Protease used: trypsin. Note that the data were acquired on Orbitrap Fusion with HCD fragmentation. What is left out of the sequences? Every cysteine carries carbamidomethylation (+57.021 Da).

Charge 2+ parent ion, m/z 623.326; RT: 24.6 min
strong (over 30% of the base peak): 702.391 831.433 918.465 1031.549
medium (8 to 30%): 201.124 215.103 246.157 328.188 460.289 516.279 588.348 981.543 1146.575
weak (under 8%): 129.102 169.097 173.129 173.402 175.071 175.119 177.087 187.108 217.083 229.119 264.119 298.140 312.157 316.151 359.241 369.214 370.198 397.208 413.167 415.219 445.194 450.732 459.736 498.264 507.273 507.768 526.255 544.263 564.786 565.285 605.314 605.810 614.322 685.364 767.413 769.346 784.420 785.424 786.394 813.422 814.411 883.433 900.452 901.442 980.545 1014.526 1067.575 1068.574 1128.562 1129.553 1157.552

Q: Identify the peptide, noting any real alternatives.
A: VDLSENQTLAR
Estimated confidence: 99%

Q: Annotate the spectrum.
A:
LS-CO internal	173.129
y1	175.119
a2	187.108
LS internal	201.124
b2	215.103
SE internal	217.083
DL internal	229.119
y2	246.157
DLS-H2O internal	298.140
DLS internal	316.151
b3	328.188
y3	359.241
b4-H2O	397.208
b4	415.219
DLSE internal	445.194
y8-H2O^2+	450.732
y8^2+	459.736
y4	460.289
y9-H2O^2+	507.273
y9-NH3^2+	507.768
y9^2+	516.279
b5-H2O	526.255
b5	544.263
y10-H2O^2+	564.786
y10-NH3^2+	565.285
y5	588.348
parent-H2O^2+	614.322
y6-NH3	685.364
y6	702.391
y7-H2O	813.422
y7-NH3	814.411
y7	831.433
y8-H2O	900.452
y8-NH3	901.442
y8	918.465
y9-NH3	1014.526
y9	1031.549
y10-H2O	1128.562
y10-NH3	1129.553
y10	1146.575

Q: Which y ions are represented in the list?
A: y1, y2, y3, y4, y5, y6, y7, y8, y9 and y10.